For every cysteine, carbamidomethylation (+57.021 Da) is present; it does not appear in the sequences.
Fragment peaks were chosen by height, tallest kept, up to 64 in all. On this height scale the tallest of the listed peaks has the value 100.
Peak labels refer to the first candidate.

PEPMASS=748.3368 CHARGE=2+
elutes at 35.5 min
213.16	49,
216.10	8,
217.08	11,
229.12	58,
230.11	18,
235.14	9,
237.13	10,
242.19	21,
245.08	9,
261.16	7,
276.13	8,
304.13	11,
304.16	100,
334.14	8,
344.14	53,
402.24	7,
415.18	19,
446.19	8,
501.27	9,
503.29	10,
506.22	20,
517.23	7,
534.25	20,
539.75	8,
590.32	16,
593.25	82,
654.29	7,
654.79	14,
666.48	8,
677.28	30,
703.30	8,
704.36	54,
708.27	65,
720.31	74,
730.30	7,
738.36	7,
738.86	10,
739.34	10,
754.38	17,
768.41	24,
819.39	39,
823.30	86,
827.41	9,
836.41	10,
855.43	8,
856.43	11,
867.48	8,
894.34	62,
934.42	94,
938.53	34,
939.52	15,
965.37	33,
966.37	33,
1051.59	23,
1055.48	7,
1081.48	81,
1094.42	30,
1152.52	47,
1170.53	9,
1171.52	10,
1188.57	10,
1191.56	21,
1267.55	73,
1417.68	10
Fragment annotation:
* 402.24 = y4
* 503.29 = y5 +T
* 590.32 = y6 +S
* 704.36 = y7 +N
* 819.39 = y8 +D
* 934.42 = y9 +D
* 1081.48 = y10 +F
* 1152.52 = y11 +A
* 1267.55 = y12 +D
* 229.12 = b2 +VE
* 344.14 = b3 +D
* 415.18 = b4 +A
* 677.28 = b6 +FD
* 1094.42 = b10
* 216.10 = internal-TGG
* 334.14 = internal-DAF
Interpretation: VEDAFDDNSTGGLR
Estimated confidence: almost certain, 99%
Next best: -
Modified residues: none
Calculated mass: 1494.6587 Da
Precursor mass error: +0.3 ppm
Matched intensity: 37%
Cleavages seen: 9 of 13
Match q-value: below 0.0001
Source protein: Dynein heavy chain, cytoplasmic (DHC1, B7GDZ2)
Residues whose order the peaks leave open: V1-E2, G11-R14

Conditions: Sample organism: Phaeodactylum tricornutum. The sample: material: cells. Proteins were digested with trypsin. What were the spectra measured on? Q Exactive Plus.